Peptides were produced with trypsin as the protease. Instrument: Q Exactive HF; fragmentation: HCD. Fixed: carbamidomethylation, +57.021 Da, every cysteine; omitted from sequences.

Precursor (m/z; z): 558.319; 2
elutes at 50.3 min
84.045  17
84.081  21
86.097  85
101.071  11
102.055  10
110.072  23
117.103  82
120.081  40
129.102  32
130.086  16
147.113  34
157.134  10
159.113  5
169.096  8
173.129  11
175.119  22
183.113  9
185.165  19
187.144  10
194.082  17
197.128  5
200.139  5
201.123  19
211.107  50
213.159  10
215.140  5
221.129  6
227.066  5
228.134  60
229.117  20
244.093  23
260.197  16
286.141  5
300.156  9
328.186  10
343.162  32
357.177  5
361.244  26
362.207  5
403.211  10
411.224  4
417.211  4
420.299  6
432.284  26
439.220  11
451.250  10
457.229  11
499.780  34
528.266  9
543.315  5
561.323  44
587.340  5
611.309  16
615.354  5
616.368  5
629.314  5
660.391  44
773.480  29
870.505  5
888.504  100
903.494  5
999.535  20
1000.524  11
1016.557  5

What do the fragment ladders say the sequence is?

The precursor has m/z 558.319 and charge 2+, which gives a neutral mass of 1114.623 Da.

The y series is read from the C-terminus and starts from water plus a proton (19.018):
y1 147.113: +128.095 = K
y2 260.197: +113.084 = L/I
y3 361.244: +101.047 = T
y4 432.284: +71.040 = A
y5 561.323: +129.039 = E
y6 660.391: +99.068 = V
y7 773.480: +113.089 = L/I
y8 888.504: +115.024 = D
y9 1016.557: +128.053 = Q
The gap from the last y ion to the whole peptide (MH+) is 99.07, which corresponds to V

b ladder from the N-terminus, baseline proton = 1.007:
b2 228.134: +227.127 = perhaps A + R, or L/I + N, or Q + V (order unknown)
b3 343.162: +115.028 = D

Matched peptide: VQDLVEATLK. Calculated mass: 1114.623 Da. The steps do not tell L from I, so the letters chosen there are not shown by the ladders.

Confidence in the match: 0.99
Matched peaks: 147.113 [y(1)], 260.197 [y(2)], 361.244 [y(3)], 432.284 [y(4)], 561.323 [y(5)], 660.391 [y(6)], 773.480 [y(7)], 888.504 [y(8)], 1016.557 [y(9)], 228.134 [b(2)], 343.162 [b(3)], 129.102 [y(1)-H2O], 130.086 [y(1)-NH3], 543.315 [y(5)-H2O], 999.535 [y(9)-NH3], 499.780 [y(9)-H2O(2+)], 211.107 [b(2)-NH3], 439.220 [b(4)-NH3], 200.139 [a(2)], 185.165 [int LV-CO], 187.144 [int TL-CO], 197.128 [int TL-H2O], 201.123 [int DL-CO], 213.159 [int LV], 215.140 [int TL], 229.117 [int DL], 244.093 [int QD], 300.156 [int VEA], 328.186 [int DLV], 357.177 [int QDL], 457.229 [int DLVE], 84.045 [imm E-H2O], 84.081 [imm K-NH3], 86.097 [imm L/I], 101.071 [imm Q], 102.055 [imm E]